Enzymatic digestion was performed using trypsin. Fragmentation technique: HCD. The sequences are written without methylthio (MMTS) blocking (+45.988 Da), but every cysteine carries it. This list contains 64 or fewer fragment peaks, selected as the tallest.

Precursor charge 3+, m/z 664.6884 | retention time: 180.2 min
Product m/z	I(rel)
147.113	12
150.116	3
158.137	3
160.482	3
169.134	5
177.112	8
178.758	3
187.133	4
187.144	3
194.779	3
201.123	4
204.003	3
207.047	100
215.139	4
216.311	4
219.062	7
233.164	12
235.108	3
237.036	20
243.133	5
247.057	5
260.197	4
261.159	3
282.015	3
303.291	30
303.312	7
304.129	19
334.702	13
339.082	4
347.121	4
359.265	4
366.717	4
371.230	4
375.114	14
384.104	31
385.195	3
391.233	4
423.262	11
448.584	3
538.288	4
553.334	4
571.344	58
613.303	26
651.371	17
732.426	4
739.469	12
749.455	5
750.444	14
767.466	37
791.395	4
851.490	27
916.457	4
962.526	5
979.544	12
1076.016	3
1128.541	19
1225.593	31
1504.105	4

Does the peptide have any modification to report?
Nope.

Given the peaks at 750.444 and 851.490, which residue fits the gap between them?
A gap of 101.046 fits threonine (T), residue mass 101.048.

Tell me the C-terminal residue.
It is lysine (K).

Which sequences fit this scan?
KLESIPVPCQTVLDYLK
Est. probability: 99%

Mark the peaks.
147.113 is y1, 177.112 is b3-18(2+), 201.123 is int. SI, 215.139 is int. LE-28, 219.062 is int. PC-28, 243.133 is int. LE, 247.057 is int. PC, 260.197 is y2, 334.702 is b6(2+), 366.717 is y6-18(2+), 371.230 is b3, 375.114 is int. PCQ, 423.262 is y3, 538.288 is y4, 553.334 is b5-18, 571.344 is b5, 613.303 is y10(2+), 651.371 is y5, 732.426 is y6-18, 739.469 is a7, 749.455 is b7-18, 750.444 is y6, 767.466 is b7, 851.490 is y7, 962.526 is y8-17, 979.544 is y8, 1128.541 is y9, 1225.593 is y10

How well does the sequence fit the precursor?
The calculated m/z is 664.6897, so the error is -1.9 ppm.

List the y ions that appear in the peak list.
y1, y2, y3, y4, y5, y6, y7, y8, y9 and y10.